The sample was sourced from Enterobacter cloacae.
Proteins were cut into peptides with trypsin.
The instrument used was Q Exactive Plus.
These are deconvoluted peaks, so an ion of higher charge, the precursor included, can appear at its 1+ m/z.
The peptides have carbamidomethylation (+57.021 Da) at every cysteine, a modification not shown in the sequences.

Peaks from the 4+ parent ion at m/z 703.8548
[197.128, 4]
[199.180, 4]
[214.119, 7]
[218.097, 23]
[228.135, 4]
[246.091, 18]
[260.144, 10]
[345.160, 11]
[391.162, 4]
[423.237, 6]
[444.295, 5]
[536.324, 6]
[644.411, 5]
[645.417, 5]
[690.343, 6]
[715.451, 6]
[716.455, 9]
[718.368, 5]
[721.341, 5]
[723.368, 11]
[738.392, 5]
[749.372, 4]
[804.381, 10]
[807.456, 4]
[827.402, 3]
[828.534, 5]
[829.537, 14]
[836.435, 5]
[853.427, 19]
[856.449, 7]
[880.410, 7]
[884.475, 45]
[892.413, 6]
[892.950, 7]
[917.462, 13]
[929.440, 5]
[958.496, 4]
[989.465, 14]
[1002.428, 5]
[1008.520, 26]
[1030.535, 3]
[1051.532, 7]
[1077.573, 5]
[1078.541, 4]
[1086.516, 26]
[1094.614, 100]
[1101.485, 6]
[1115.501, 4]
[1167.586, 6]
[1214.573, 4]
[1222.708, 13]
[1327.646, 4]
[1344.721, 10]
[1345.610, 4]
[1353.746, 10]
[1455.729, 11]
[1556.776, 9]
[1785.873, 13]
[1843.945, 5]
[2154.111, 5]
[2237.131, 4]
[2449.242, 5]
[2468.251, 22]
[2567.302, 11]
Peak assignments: {"218.097": "a2", "246.091": "b2", "260.144": "int(MK)", "345.160": "b3", "423.237": "y3", "536.324": "y4", "718.368": "y18+++", "807.456": "y13++", "856.449": "y22+++", "880.410": "b8-H2O", "884.475": "y7", "1008.520": "y17++", "1077.573": "y9-NH3", "1094.614": "y9", "1222.708": "y10", "1353.746": "y11", "1843.945": "y15", "2237.131": "y19-NH3", "2468.251": "y21", "2567.302": "y22"}
Proposed sequence: NMVVDTHTAN(+0.98)DFIMKPLPNHLFTR (0.90)
Chemical formula: C125H194N34O36S2; Monoisotopic mass: 2811.3836 Da; Matched intensity: 52%; Bond coverage: 12 of 23; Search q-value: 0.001; Measured neutral mass: 2811.390 Da